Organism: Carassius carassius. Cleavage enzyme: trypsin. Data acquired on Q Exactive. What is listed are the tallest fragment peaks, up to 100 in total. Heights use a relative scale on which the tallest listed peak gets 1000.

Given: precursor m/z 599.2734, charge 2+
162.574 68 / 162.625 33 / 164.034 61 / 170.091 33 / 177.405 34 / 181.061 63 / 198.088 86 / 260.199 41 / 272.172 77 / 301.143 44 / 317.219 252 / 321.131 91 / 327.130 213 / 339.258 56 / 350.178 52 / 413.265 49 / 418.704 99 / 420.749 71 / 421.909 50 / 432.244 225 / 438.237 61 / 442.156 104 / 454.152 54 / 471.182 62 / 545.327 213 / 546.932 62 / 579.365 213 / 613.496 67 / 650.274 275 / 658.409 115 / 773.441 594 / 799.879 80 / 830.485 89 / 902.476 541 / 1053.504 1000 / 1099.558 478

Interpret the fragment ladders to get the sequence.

Precursor m/z = 599.2734, charge = 2+, neutral mass = 1196.532 Da.

y ions in order from the C-terminus, measured from water plus a proton (19.018):
y2 260.199: +241.181 = tentatively K + L/I, order unknown
y3 317.219: +57.020 = G
y4 432.244: +115.025 = D
y5 545.327: +113.083 = L/I
y6 658.409: +113.082 = L/I
y7 773.441: +115.032 = D
y8 902.476: +129.035 = E
Going from the last y ion to the whole peptide (MH+): 295.06 = a gap that this step does not resolve

Together the steps give <gap 295.06>EDLLDG<gap 241.181>, with each open stretch written as its mass. L is written for L/I.

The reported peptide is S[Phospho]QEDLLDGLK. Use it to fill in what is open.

295.06 Da is S[Phospho]Q, whose residues add up to 295.057.
241.181 Da is LK, whose residues add up to 241.179.
Whole peptide: calculated 1196.533 Da, measured 1196.532.

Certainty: 0.99
Assigned peaks:
198.09,b2-H3PO4
260.20,y2
317.22,y3
327.13,b3-H3PO4
432.24,y4
442.16,b4-H3PO4
545.33,y5
658.41,y6
773.44,y7
902.48,y8